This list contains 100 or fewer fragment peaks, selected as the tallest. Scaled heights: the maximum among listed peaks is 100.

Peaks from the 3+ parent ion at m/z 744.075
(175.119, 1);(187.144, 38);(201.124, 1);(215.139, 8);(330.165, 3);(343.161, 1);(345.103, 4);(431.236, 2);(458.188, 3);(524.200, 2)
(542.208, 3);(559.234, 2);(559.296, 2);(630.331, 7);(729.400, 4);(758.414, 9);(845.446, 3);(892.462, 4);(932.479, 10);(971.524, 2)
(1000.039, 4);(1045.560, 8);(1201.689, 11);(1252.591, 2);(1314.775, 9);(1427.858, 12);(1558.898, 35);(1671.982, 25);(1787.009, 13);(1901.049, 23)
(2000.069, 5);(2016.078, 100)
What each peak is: 175.119 y1 +R | 1201.689 y11 | 1314.775 y12 +I | 1427.858 y13 +L | 1558.898 y14 +M | 1671.982 y15 +I | 1787.009 y16 +D | 1901.049 y17 +N | 2016.078 y18 +D | 215.139 b2 +TL | 330.165 b3 +D | 559.234 b5 +ND | 1000.039 y18-17^2+ | 542.208 b5-17 | 187.144 a2 | 201.124 internal-LS | 343.161 internal-LDN | 345.103 internal-DND | 458.188 internal-LDND
Best hit: TLDNDIMLIKLSSP(ox)VTLNAR, probability 0.80; or TLDNDIM(ox)LIKLSSPVTLNAR, probability 0.10
The fragments leave the site open.

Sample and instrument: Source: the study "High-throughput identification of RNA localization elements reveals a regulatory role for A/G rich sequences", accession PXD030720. Sample source (organism): Mus musculus. The sample: material: RNA pull-down eluate from differentiated neuronal cell lysate; extract: desthiobiotinylated RNA affinity purification. Digestion was done with trypsin. Mass spectrometer: Q Exactive HF. Charge deconvolution was applied to those fragments whose charge was readable.